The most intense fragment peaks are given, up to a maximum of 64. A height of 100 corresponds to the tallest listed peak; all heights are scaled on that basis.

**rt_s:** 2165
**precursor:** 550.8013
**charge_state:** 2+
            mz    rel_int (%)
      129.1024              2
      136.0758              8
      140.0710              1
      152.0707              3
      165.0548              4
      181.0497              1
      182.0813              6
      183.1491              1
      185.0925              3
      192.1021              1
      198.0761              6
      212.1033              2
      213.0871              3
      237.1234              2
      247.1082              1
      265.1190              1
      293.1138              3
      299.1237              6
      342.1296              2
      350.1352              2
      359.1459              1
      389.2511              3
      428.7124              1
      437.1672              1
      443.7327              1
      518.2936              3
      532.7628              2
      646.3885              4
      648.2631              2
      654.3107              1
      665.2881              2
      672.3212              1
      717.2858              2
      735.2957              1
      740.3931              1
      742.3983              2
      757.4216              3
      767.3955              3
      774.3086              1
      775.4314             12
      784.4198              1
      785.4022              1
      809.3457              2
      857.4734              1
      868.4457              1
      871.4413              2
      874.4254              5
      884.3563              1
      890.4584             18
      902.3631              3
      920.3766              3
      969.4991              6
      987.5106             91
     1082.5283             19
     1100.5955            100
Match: IPDEKETRL, 99%
Modifications: none; Chemical formula: C47H81N13O17; Monoisotopic mass: 1099.5873 Da; Mass error: +0.6 ppm; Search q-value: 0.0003; Source protein: Ubiquitin carboxyl-terminal hydrolase 15 (USP15, Q9Y4E8); Residues: 171-179; Organism: Homo sapiens; Neutral mass: 1099.588 Da; Order taken from the database: T7-R8
Matched peaks: {"a2": 183.1491, "int PDE": 342.1296, "y3": 389.2511, "y4": 518.2936, "y5": 646.3885, "y6-H2O": 757.4216, "y6": 775.4314, "y7": 890.4584, "b8": 969.4991, "y8": 987.5106, "precursor": 1100.5955}

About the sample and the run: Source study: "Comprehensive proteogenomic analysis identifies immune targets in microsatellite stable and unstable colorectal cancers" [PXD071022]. Organism(s): Homo sapiens. Digestion protocol: none (no protease). Which instrument? Orbitrap Ascend.